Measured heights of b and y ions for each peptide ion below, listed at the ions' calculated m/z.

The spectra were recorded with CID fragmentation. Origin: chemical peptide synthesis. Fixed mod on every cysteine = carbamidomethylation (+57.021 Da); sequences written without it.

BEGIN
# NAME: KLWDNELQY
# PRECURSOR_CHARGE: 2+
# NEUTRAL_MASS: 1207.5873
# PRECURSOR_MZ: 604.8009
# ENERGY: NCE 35
Product m/z	height	Ion
182.081	215	y1
242.186	83	b2
310.140	158	y2
329.171	16	b5++
393.693	33	b6++
423.224	200	y3
428.266	119	b3
450.235	175	b7++
514.264	1000	b8++
543.293	39	b4
552.266	81	y4
657.336	20	b5
666.309	25	y5
781.336	41	y6
786.378	235	b6
899.462	427	b7
967.416	51	y7
1027.521	829	b8
1080.500	3	y8
END

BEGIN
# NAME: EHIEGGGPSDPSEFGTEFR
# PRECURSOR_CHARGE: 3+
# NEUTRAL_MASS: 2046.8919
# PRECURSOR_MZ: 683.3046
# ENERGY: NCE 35
Product m/z	height	Ion
226.119	3	y3++
255.121	1	b4++
267.109	20	b2
276.642	8	y4++
305.153	1	y5++
312.143	2	b6++
322.187	121	y2
340.654	1	b7++
378.687	46	y6++
380.193	46	b3
389.180	21	b8++
432.696	64	b9++
443.209	27	y7++
451.230	120	y3
490.209	350	b10++
509.235	75	b4
535.251	1000	y9++
538.736	71	b11++
552.278	113	y4
566.257	22	b5
582.252	109	b12++
592.765	168	y10++
609.299	639	y5
623.278	72	b6
646.773	816	b13++
713.318	61	y13++
720.307	793	b14++
741.828	4	y14++
748.818	222	b15++
756.367	579	y6
770.339	73	y15++
777.353	17	b8
799.342	144	b16++
863.863	286	b17++
864.385	286	b9
885.410	125	y7
937.397	104	b18++
972.442	93	y8
979.412	695	b10
1069.495	361	y9
1076.464	2	b11
1163.496	24	b12
1184.522	28	y10
1271.554	4	y11
1292.539	26	b13
1439.607	2	b14
1496.629	2	b15
END

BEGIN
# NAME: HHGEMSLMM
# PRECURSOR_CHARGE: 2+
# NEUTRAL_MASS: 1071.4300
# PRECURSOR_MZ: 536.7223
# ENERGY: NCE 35
Product m/z	height	Ion
231.098	2	b4++
275.125	24	b2
281.099	192	y2
332.147	17	b3
340.134	16	b6++
394.183	27	y3
396.677	316	b7++
461.189	24	b4
462.197	1000	b8++
468.193	13	y8++
481.215	71	y4
592.230	48	b5
612.255	12	y5
679.262	44	b6
741.298	1	y6
792.346	490	b7
798.319	47	y7
923.386	295	b8
935.378	3	y8
END

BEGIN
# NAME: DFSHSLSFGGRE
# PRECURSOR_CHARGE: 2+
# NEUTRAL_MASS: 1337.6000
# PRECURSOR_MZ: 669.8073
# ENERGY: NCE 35
Product m/z	height	Ion
263.103	24	b2
304.162	20	y2
344.158	19	b6++
350.135	15	b3
361.183	41	y3
383.198	12	y7++
418.204	167	y4
461.209	11	b8++
487.194	137	b4
495.244	440	y9++
518.230	28	b10++
538.760	287	y10++
565.273	256	y5
574.226	180	b5
596.281	811	b11++
612.294	510	y11++
652.305	1000	y6
687.310	96	b6
765.389	427	y7
774.342	99	b7
852.421	790	y8
921.410	59	b8
978.432	36	b9
989.480	119	y9
1035.453	22	b10
1076.512	87	y10
1191.554	42	b11
END

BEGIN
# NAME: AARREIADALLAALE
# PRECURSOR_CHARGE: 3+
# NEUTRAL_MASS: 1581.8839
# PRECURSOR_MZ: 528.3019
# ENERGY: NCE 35
Product m/z	height	Ion
148.060	2	y1
228.146	1	b4++
261.145	76	y2
292.667	1	b5++
332.182	21	y3
403.219	12	y4
477.759	3	b9++
516.303	6	y5
534.301	2	b10++
584.326	1	b5
590.844	60	b11++
626.362	183	b12++
629.387	1	y6
642.862	1	y12++
661.881	676	b13++
697.410	1	b6
700.424	1	y7
718.423	1000	b14++
768.448	1	b7
815.451	1	y8
883.474	1	b8
954.512	1	b9
END

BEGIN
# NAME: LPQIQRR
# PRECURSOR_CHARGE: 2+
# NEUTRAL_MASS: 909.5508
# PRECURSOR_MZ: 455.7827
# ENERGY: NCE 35
Product m/z	height	Ion
175.119	430	y1
211.144	49	b2
286.685	33	y4++
331.220	23	y2
339.203	145	b3
350.714	196	y5++
368.727	73	b6++
399.241	1000	y6++
452.287	2	b4
459.279	5	y3
572.363	131	y4
580.345	37	b5
700.421	62	y5
736.446	380	b6
797.474	25	y6
END

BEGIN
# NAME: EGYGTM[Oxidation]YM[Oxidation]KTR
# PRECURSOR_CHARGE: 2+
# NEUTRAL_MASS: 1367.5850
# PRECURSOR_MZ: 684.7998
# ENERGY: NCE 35
Product m/z	height	Ion
276.167	72	y2
350.135	12	b3
404.262	74	y3
407.156	11	b4
431.202	5	y6++
481.725	15	y7++
508.204	13	b5
510.236	172	y8++
547.220	23	b9++
551.297	63	y4
591.768	226	y9++
597.744	30	b10++
620.278	1000	y10++
655.239	114	b6
714.360	106	y5
818.303	20	b7
861.396	69	y6
962.443	50	y7
965.338	14	b8
1019.465	106	y8
1093.433	22	b9
1182.528	5	y9
1194.481	22	b10
1239.550	3	y10
END

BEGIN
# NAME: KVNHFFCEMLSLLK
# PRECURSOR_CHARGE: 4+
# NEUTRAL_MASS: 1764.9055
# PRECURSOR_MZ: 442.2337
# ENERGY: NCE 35
Product m/z	height	Ion
147.113	15	y1
160.429	2	b4+++
187.144	9	y3++
228.171	9	b2
230.660	57	y4++
240.140	4	b4++
258.475	7	b6+++
260.197	40	y2
287.202	94	y5++
313.674	18	b5++
342.214	6	b3
352.722	16	y6++
354.832	101	b8+++
373.281	182	y3
387.208	23	b6++
398.513	189	b9+++
417.244	9	y7++
460.313	479	y4
467.224	77	b7++
475.574	3	y11+++
479.272	7	b4
497.259	21	y8++
513.588	5	y12+++
531.745	946	b8++
540.607	30	b13+++
546.611	5	y13+++
570.793	21	y9++
573.397	387	y5
597.265	1000	b9++
626.341	4	b5
653.807	137	b10++
697.323	19	b11++
704.438	27	y6
712.857	2	y11++
753.865	15	b12++
773.409	1	b6
1062.483	1	b8
END

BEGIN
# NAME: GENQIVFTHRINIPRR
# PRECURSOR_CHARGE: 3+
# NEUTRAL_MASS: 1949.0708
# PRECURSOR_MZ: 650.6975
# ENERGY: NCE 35
Product m/z	height	Ion
187.071	10	b2
271.182	3	y4++
301.114	23	b3
328.204	8	y5++
331.220	2	y2
384.746	26	y6++
428.273	83	y3
429.173	83	b4
462.796	58	y7++
531.326	93	y8++
541.357	31	y4
542.257	99	b5
581.849	163	y9++
591.804	31	b10++
641.325	69	b6
648.346	1	b11++
655.384	64	y10++
655.400	64	y5
704.918	1000	y11++
705.368	1000	b12++
761.460	665	y12++
761.910	665	b13++
768.484	36	y6
788.394	17	b7
810.436	41	b14++
825.489	167	y13++
882.511	174	y14++
888.487	508	b15++
889.441	109	b8
924.585	2	y7
1026.500	15	b9
1162.692	1	y9
1182.601	2	b10
1295.686	2	b11
1409.728	3	b12
1522.812	8	b13
END

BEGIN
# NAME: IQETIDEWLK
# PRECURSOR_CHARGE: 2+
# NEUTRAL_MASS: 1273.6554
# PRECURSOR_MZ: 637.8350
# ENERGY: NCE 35
Product m/z	height	Ion
242.150	236	b2
260.197	16	y2
371.193	102	b3
402.219	2	y6++
446.276	52	y3
452.742	8	y7++
472.240	55	b4
517.264	2	y8++
575.319	81	y4
581.293	162	y9++
585.324	71	b5
690.346	227	y5
700.351	41	b6
803.430	114	y6
829.394	20	b7
904.477	294	y7
1015.473	125	b8
1033.520	1000	y8
1128.557	65	b9
1161.579	11	y9
END

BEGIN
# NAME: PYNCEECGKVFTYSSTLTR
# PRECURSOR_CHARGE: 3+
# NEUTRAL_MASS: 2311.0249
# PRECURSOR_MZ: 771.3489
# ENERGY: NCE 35
Product m/z	height	Ion
261.123	82	b2
276.167	33	y2
289.169	2	y5++
375.166	146	b3
389.251	44	y3
414.217	9	y7++
464.740	10	y8++
490.298	124	y4
535.197	63	b4
538.275	38	y9++
569.718	63	b9++
577.330	361	y5
587.809	17	y10++
619.252	607	b10++
651.856	35	y11++
664.240	915	b5
664.362	915	y6
680.367	121	y12++
692.787	444	b11++
793.282	261	b6
824.904	304	y14++
827.426	831	y7
911.874	36	b15++
928.473	1000	y8
953.313	224	b7
962.398	29	b16++
1010.334	196	b8
1018.940	148	b17++
1069.464	22	b18++
1075.542	997	y9
1138.429	281	b9
1174.610	316	y10
1237.498	71	b10
1302.705	15	y11
1359.727	15	y12
1384.566	23	b11
1485.614	12	b12
1519.757	7	y13
1648.800	7	y14
1777.843	3	y15
END

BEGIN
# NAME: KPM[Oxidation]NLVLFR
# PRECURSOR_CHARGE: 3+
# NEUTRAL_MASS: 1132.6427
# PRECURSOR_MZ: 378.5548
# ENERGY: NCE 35
Product m/z	height	Ion
161.597	1	y2++
175.119	28	y1
187.099	1	b3++
218.139	109	y3++
226.155	7	b2
244.120	3	b4++
267.674	32	y4++
300.662	222	b5++
322.187	139	y2
324.216	8	y5++
350.197	1000	b6++
373.190	7	b3
406.739	100	b7++
435.271	887	y3
454.755	24	y7++
480.273	6	b8++
487.233	28	b4
534.340	95	y4
600.317	198	b5
647.424	1	y5
699.386	52	b6
812.470	1	b7
END

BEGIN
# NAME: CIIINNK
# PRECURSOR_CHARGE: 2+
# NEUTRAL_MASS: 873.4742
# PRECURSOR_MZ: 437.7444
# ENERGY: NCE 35
Product m/z	height	Ion
147.113	5	y1
261.156	17	y2
274.122	353	b2
301.187	23	y5++
375.199	139	y3
387.206	159	b3
488.283	343	y4
500.290	39	b4
601.367	1000	y5
614.333	12	b5
714.451	10	y6
728.376	8	b6
END

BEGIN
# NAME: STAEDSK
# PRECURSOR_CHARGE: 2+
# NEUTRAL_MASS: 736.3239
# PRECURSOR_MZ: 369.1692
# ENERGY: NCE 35
Product m/z	height	Ion
147.113	23	y1
189.087	334	b2
234.145	228	y2
260.124	19	b3
275.129	38	y5++
325.653	30	y6++
349.172	25	y3
389.167	17	b4
478.214	99	y4
504.194	136	b5
549.251	1000	y5
591.226	38	b6
650.299	21	y6
END